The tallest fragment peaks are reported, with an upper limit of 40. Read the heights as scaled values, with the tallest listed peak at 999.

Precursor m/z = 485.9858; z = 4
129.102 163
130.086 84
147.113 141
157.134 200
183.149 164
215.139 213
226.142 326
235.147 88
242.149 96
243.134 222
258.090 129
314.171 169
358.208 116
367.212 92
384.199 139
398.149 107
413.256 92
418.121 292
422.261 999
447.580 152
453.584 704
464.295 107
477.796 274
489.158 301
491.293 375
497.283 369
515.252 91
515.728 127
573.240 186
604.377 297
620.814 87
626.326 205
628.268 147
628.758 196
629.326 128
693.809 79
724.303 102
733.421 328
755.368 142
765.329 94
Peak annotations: 147.11 y1; 628.27 y5; 765.33 y6; 515.73 y9^2+; 573.24 y10^2+; 693.81 y12^2+; 243.13 b2; 314.17 b3; 129.10 y1-H2O; 130.09 y1-NH3; 628.76 y11-NH3^2+; 215.14 a2
Ranked matches:
1) LEALQIQN(deam)GHAHHDNDK - 0.98
PTMs: deamidation on N8 | Molecular formula: C81H125N27O29 | Intensity explained: 22% | Bonds covered: 8 of 16 | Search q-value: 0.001 | Observed mass: 1939.914 Da | Order not shown by the fragments: L1-E2, L4-Q5, I6-Q7, G9-A11, H13-D16

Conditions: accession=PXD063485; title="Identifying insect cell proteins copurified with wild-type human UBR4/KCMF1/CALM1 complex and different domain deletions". Sampled organism(s): Trichoplusia ni. Proteins were proteolysed with trypsin. Which instrument and fragmentation? Orbitrap Exploris 480 and HCD.